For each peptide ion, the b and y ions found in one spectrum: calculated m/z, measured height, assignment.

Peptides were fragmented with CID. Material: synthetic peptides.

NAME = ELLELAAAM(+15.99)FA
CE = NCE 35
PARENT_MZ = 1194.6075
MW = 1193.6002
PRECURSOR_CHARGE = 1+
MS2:
455.196 ... 1 <y4>
526.233 ... 3 <y5>
597.270 ... 5 <y6>
598.345 ... 1 <b5>
669.382 ... 9 <b6>
710.354 ... 6 <y7>
740.419 ... 20 <b7>
811.456 ... 34 <b8>
839.397 ... 4 <y8>
952.481 ... 3 <y9>
958.491 ... 68 <b9>
1105.560 ... 100 <b10>

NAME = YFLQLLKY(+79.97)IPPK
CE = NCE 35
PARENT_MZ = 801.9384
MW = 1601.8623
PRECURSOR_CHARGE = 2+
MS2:
244.166 ... 6 <y2>
311.139 ... 4 <b2>
341.218 ... 66 <y3>
424.223 ... 2 <b3>
454.302 ... 2 <y4>
552.282 ... 2 <b4>
575.291 ... 7 <b8(2+)>
590.331 ... 3 <y9(2+)>
646.873 ... 18 <y10(2+)>
665.366 ... 5 <b5>
680.359 ... 2 <b10(2+)>
697.332 ... 6 <y5>
720.407 ... 5 <y11(2+)>
778.450 ... 8 <b6>
825.427 ... 8 <y6>
906.545 ... 3 <b7>
938.511 ... 12 <y7>
1051.595 ... 10 <y8>
1149.574 ... 18 <b8>
1262.658 ... 100 <b9>
1292.738 ... 2 <y10>
1359.711 ... 4 <b10>

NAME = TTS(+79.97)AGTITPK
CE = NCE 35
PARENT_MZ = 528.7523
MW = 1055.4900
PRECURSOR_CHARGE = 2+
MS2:
203.103 ... 43 <b2>
244.166 ... 43 <y2>
344.205 ... 6 <y7(2+)>
345.213 ... 73 <y3>
370.101 ... 15 <b3>
427.705 ... 3 <y8(2+)>
441.138 ... 4 <b4>
458.297 ... 18 <y4>
478.228 ... 35 <y9(2+)>
498.160 ... 24 <b5>
559.345 ... 14 <y5>
599.207 ... 1 <b6>
616.366 ... 58 <y6>
687.404 ... 22 <y7>
712.291 ... 29 <b7>
813.339 ... 11 <b8>
854.402 ... 100 <y8>
910.392 ... 5 <b9>
955.450 ... 1 <y9>

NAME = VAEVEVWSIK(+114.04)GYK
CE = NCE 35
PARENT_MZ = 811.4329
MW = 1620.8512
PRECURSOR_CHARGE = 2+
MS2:
300.155 ... 12 <b3>
310.176 ... 3 <y2>
367.198 ... 26 <y3>
399.224 ... 8 <b4>
498.269 ... 2 <y7(2+)>
528.266 ... 19 <b5>
547.803 ... 2 <y8(2+)>
609.336 ... 40 <y4>
612.325 ... 2 <y9(2+)>
627.335 ... 21 <b6>
628.338 ... 4 <b10(2+)>
661.859 ... 7 <y10(2+)>
722.420 ... 16 <y5>
726.380 ... 16 <y11(2+)>
738.380 ... 1 <b12(2+)>
761.899 ... 9 <y12(2+)>
900.446 ... 4 <b8>
995.531 ... 100 <y7>
1013.530 ... 6 <b9>
1094.599 ... 37 <y8>
1223.642 ... 29 <y9>
1255.668 ... 13 <b10>
1312.690 ... 2 <b11>
1322.710 ... 8 <y10>
1451.753 ... 2 <y11>
1475.753 ... 11 <b12>

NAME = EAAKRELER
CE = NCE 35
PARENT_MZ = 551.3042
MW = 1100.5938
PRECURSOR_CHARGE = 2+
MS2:
175.119 ... 23 <y1>
201.087 ... 13 <b2>
272.124 ... 8 <b3>
273.648 ... 1 <y4(2+)>
304.162 ... 2 <y2>
400.219 ... 3 <b4>
415.746 ... 27 <y6(2+)>
417.246 ... 4 <y3>
451.264 ... 100 <y7(2+)>
464.248 ... 3 <b8(2+)>
486.783 ... 15 <y8(2+)>
546.288 ... 16 <y4>
685.363 ... 2 <b6>
702.389 ... 3 <y5>
798.447 ... 2 <b7>
830.484 ... 26 <y6>
901.521 ... 28 <y7>
927.489 ... 43 <b8>
972.559 ... 5 <y8>

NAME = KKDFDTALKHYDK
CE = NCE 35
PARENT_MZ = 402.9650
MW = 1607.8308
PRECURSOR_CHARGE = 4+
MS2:
129.102 ... 11 <b2(2+)>
147.113 ... 7 <y1>
281.635 ... 43 <y4(2+)>
292.164 ... 3 <y7(3+)>
317.663 ... 7 <b5(2+)>
325.847 ... 41 <y8(3+)>
345.682 ... 5 <y5(2+)>
349.866 ... 3 <b9(3+)>
364.189 ... 5 <y9(3+)>
368.187 ... 2 <b6(2+)>
372.224 ... 3 <b3>
413.212 ... 3 <y10(3+)>
425.203 ... 11 <y3>
437.743 ... 18 <y7(2+)>
449.907 ... 3 <b11(3+)>
451.554 ... 7 <y11(3+)>
460.248 ... 5 <b8(2+)>
488.267 ... 100 <y8(2+)>
494.253 ... 13 <y12(3+)>
524.295 ... 11 <b9(2+)>
545.780 ... 5 <y9(2+)>
562.262 ... 16 <y4>
619.314 ... 3 <y10(2+)>
634.320 ... 3 <b5>
676.828 ... 2 <y11(2+)>
919.488 ... 3 <b8>

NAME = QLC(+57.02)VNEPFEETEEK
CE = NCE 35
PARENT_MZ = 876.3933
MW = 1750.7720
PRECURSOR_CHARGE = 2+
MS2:
276.155 ... 2 <y2>
402.181 ... 4 <b3>
405.198 ... 2 <y3>
456.203 ... 3 <y7(2+)>
501.249 ... 3 <b4>
506.246 ... 9 <y4>
615.292 ... 2 <b5>
635.288 ... 10 <y5>
744.334 ... 7 <b6>
755.822 ... 9 <y12(2+)>
764.331 ... 8 <y6>
812.364 ... 3 <y13(2+)>
911.399 ... 3 <y7>
988.456 ... 1 <b8>
1008.452 ... 100 <y8>
1117.498 ... 2 <b9>
1137.495 ... 25 <y9>
1246.541 ... 2 <b10>
1251.538 ... 45 <y10>
1350.606 ... 14 <y11>
1476.631 ... 1 <b12>
1510.637 ... 17 <y12>
1605.674 ... 2 <b13>